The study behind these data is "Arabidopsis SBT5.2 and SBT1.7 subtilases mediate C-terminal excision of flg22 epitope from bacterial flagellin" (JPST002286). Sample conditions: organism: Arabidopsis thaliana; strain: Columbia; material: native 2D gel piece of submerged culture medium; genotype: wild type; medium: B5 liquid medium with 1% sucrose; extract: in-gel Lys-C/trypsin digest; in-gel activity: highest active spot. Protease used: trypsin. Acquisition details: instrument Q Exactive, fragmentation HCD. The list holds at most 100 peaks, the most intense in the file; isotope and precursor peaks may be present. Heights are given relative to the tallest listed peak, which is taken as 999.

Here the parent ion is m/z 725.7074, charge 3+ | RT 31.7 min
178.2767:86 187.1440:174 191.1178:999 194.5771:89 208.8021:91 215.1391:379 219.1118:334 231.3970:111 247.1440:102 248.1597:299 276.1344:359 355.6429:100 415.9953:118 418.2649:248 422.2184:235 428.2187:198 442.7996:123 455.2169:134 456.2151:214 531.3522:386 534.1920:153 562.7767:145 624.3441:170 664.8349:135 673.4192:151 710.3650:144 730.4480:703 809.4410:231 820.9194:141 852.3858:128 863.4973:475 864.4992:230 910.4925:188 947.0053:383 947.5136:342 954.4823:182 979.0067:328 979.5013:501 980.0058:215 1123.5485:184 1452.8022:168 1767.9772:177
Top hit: AFGLFRPDLTM(ox)TYDIGLTK (90%)
Formula: C100H155N23O29S; Calculated mass: 2174.1082 Da; Mass error: -3.6 ppm; Matched intensity: 47%; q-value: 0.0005; Observed mass: 2174.100 Da; Order not fixed by the main ion series: A1-F2, L4-M11, Y13-D14, G16-L17, T18-K19
Interpreted peaks: a2 191.1178 | b2 219.1118 | y2 248.1597 | b3 276.1344 | y4 418.2649 | y5 531.3522 | y7 809.4410 | y8 910.4925 | y17-CH4SO++ 947.0053 | y17-CH4SO++ 13C 947.5136 | y17++ 979.0067 | y17++ 13C 979.5013 | y17++ 13C2 980.0058